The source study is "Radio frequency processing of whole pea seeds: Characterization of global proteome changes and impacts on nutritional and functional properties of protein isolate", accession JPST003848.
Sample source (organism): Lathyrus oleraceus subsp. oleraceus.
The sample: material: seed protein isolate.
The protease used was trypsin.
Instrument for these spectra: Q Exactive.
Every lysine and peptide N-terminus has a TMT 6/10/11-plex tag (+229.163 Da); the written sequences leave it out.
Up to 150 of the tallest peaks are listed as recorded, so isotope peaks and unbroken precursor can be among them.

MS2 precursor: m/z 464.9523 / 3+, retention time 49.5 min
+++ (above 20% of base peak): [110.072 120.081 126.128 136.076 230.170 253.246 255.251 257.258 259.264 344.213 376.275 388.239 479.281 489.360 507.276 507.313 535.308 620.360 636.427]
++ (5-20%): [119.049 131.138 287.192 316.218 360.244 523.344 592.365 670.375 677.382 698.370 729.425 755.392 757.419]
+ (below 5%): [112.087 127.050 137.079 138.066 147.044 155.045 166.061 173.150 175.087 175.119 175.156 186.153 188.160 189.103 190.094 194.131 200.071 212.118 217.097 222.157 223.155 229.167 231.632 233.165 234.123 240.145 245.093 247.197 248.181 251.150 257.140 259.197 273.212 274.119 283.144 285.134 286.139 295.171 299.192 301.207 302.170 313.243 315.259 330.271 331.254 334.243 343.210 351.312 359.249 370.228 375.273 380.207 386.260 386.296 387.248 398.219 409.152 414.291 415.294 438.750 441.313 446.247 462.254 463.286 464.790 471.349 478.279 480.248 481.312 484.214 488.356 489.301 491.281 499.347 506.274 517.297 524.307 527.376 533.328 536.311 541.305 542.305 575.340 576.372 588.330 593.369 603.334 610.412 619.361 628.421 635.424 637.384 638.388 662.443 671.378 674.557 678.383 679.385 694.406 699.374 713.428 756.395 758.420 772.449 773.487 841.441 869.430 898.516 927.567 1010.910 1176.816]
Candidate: NYLHFIK, probability 99%
Intensity explained: 59%
Backbone bonds with an ion: 6 of 6
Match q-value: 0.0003
Order not fixed by the main ion series: none
Interpreted peaks: imm H = 110.072 | imm F = 120.081 | reporter = 126.128 | reporter = 131.138 | imm Y = 136.076 | imm Y M+1 = 137.079 | LH-CO internal = 223.155 | whole tag = 230.170 | LH internal = 251.150 | HF-CO internal = 257.140 | HF internal = 285.134 | HF internal M+1 = 286.139 | a1 = 316.218 | b1 = 344.213 | y1-NH3 = 359.249 | y1 = 376.275 | y4++ = 387.248 | LHF internal = 398.219 | y2-H2O = 471.349 | a2 = 479.281 | y2 = 489.360 | b2 = 507.276 | a3 = 592.365 | a3 M+1 = 593.369 | b3-NH3 = 603.334 | b3 = 620.360 | y3 = 636.427 | a4 = 729.425 | b4 = 757.419 | b4 M+1 = 758.420 | y4 = 773.487